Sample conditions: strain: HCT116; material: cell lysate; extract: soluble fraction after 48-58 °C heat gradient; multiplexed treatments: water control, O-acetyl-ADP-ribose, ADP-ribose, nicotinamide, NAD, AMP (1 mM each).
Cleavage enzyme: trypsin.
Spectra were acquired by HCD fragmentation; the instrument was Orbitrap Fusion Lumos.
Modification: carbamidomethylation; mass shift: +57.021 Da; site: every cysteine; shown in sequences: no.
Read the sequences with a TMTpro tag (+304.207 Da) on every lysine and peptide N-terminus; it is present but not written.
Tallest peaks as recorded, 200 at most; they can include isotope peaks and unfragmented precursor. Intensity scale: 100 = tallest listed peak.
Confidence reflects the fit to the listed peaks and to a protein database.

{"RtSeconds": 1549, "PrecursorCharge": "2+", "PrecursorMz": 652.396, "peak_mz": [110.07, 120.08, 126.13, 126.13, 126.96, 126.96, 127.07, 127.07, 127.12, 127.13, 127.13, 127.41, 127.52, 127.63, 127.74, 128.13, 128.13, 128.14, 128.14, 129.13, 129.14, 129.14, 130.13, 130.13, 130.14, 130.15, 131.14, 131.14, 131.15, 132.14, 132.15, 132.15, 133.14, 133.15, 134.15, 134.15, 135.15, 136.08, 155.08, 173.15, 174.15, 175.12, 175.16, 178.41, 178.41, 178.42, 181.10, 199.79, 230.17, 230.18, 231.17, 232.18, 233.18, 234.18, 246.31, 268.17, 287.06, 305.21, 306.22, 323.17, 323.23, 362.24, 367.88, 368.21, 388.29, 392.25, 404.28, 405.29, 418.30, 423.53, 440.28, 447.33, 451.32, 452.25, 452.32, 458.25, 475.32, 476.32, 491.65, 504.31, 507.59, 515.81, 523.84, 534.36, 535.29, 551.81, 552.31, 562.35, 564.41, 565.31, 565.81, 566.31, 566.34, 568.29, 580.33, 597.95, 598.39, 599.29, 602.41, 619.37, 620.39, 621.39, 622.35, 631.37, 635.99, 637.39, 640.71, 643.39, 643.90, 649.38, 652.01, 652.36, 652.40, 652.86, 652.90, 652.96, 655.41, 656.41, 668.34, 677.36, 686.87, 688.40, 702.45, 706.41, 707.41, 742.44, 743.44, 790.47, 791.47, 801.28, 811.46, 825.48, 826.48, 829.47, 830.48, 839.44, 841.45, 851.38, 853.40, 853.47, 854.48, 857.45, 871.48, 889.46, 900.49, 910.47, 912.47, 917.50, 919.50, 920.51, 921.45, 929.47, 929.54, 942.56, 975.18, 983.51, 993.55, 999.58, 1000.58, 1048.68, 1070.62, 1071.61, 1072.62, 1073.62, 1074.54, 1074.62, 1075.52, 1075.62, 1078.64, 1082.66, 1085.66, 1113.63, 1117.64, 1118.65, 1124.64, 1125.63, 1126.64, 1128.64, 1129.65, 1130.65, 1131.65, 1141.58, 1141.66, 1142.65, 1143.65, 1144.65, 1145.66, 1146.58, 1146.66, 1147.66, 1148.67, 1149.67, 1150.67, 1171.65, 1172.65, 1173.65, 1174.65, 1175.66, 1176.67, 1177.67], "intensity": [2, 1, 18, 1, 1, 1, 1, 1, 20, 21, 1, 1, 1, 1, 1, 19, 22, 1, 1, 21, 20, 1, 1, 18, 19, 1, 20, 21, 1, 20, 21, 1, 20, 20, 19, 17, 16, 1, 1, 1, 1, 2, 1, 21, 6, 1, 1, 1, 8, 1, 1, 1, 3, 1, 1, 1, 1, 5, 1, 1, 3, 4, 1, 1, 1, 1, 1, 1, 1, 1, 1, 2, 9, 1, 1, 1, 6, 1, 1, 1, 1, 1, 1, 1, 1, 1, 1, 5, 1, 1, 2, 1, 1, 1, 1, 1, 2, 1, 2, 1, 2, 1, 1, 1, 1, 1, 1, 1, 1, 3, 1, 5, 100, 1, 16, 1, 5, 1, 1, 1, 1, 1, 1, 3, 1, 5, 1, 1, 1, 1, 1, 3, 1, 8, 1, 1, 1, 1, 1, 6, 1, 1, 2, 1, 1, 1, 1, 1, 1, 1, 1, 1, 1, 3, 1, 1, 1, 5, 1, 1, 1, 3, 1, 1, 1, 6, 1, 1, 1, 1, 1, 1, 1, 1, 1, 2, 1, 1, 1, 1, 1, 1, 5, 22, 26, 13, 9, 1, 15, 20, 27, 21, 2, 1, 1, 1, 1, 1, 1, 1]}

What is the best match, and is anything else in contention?
GLSSGFK
P(correct): 99%

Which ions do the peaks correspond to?
451.32 y1+; 598.39 y2+; 655.41 y3+; 742.44 y4+; 829.47 y5+; 942.56 y6+; 362.24 b1+; 475.32 b2+; 562.35 b3+; 649.38 b4+; 706.41 b5+; 853.47 b6+; 811.46 y5-H2O+; 631.37 b4-H2O+; 688.40 b5-H2O+; 447.33 a2+; 534.36 a3+; 621.39 a4+; 825.48 a6+; 643.39 precursor-H2O++; 652.40 precursor++; 120.08 Imm-F; 305.21 intact tag; 126.13 reporter; 126.13 reporter; 127.12 reporter; 127.13 reporter; 127.13 reporter; 128.13 reporter; 128.13 reporter; 128.14 reporter; 128.14 reporter; 129.13 reporter; 129.14 reporter; 129.14 reporter; 130.13 reporter; 130.13 reporter; 130.14 reporter; 130.15 reporter; 131.14 reporter; 131.14 reporter; 131.15 reporter; 132.14 reporter; 132.15 reporter; 132.15 reporter; 133.14 reporter; 133.15 reporter; 134.15 reporter; 134.15 reporter; 135.15 reporter; 306.22 intact tag 13C; 452.32 y1+ 13C; 476.32 b2+ 13C; 643.90 precursor-H2O++ 13C; 652.90 precursor++ 13C; 656.41 y3+ 13C; 707.41 b5+ 13C; 743.44 y4+ 13C; 826.48 a6+ 13C; 830.48 y5+ 13C; 854.48 b6+ 13C

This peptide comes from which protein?
Probable E3 ubiquitin-protein ligase IRF2BPL (IRF2BPL, Q9H1B7), residues 452 to 458.